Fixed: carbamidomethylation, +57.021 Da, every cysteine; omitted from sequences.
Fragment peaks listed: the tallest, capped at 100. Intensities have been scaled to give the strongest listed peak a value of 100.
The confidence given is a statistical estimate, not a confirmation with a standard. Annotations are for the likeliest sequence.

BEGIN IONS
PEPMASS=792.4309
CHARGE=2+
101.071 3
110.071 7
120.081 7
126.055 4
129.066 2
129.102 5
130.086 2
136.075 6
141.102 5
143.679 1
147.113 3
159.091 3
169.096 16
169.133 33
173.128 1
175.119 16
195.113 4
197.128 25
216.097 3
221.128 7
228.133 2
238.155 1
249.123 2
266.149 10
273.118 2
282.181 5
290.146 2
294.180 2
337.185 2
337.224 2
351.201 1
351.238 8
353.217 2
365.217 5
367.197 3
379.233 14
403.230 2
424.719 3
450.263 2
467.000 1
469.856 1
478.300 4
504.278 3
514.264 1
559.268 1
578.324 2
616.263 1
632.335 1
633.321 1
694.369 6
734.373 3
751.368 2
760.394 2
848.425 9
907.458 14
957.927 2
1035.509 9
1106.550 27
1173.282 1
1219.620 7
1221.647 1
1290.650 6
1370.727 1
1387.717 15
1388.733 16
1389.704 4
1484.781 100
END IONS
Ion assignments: 101.071 -> imm(Q) | 120.081 -> imm(F) | 141.102 -> int PA-CO | 169.096 -> int PA | 169.133 -> a2+ | 175.119 -> y1+ | 195.113 -> int PP | 197.128 -> b2+ | 266.149 -> int PPA | 273.118 -> y2-NH3+ | 282.181 -> int PAI | 290.146 -> y2+ | 294.180 -> b3+ | 337.224 -> a4+ | 353.217 -> int PAIA | 365.217 -> b4+ | 379.233 -> int PPAI | 403.230 -> y3+ | 478.300 -> b5+ | 504.278 -> y4+ | 578.324 -> int PPAIAQ | 632.335 -> y5+ | 694.369 -> y12++ | 734.373 -> y13-NH3++ | 760.394 -> y6+ | 907.458 -> y7+ | 1035.509 -> y8+ | 1106.550 -> y9+ | 1387.717 -> y12+ | 1484.781 -> y13+
Peptide: VPPAIAQFQQTLDR (high, 99%)
Modified residues: none
Chemical formula: C71H114N20O21
Mass error: +0.3 ppm
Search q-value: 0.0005
Protein match: 60S ribosomal protein L8 (DASC09_023730, A0AAV5QJU0)
Location: 72-85
Stretches of unproven order: none

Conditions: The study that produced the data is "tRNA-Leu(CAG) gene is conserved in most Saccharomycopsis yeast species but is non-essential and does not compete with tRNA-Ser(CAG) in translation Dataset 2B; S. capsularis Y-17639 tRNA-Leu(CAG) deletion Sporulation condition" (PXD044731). Derived from Saccharomycopsis capsularis. Experimental condition: strain: NRRL Y-17639; genotype: tRNA-Leu(CAG) deletion; material: cells; treatment: sporulation condition; medium: YM agar; time: 24 days at 25 °C. The sample was digested using trypsin. Data were collected on Q Exactive. The peak lists were processed by MaxQuant, which moves fragments of known charge to their 1+ m/z.